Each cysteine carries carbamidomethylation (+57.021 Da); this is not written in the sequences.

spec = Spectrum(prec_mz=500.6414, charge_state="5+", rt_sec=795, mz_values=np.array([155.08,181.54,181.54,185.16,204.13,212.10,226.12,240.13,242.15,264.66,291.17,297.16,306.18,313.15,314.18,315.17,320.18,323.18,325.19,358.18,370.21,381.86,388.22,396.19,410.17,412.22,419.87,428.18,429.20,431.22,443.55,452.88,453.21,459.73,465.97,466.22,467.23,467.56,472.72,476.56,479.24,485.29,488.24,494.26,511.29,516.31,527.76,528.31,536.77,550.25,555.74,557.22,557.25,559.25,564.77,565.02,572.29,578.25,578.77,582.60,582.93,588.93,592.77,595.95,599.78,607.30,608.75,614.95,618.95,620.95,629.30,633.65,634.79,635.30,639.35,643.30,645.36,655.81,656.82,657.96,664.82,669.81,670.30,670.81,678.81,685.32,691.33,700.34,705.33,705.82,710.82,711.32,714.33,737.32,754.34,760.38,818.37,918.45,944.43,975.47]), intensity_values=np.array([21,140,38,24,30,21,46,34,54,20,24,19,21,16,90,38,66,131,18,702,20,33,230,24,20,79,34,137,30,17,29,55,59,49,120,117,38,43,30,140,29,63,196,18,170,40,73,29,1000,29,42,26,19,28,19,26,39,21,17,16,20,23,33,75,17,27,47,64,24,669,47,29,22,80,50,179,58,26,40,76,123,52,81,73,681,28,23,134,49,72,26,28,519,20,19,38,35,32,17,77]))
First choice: unidentified

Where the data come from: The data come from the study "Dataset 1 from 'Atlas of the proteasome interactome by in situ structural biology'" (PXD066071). In terms of species, the sample is from Homo sapiens. Digestion: trypsin. The instrument was Orbitrap Eclipse.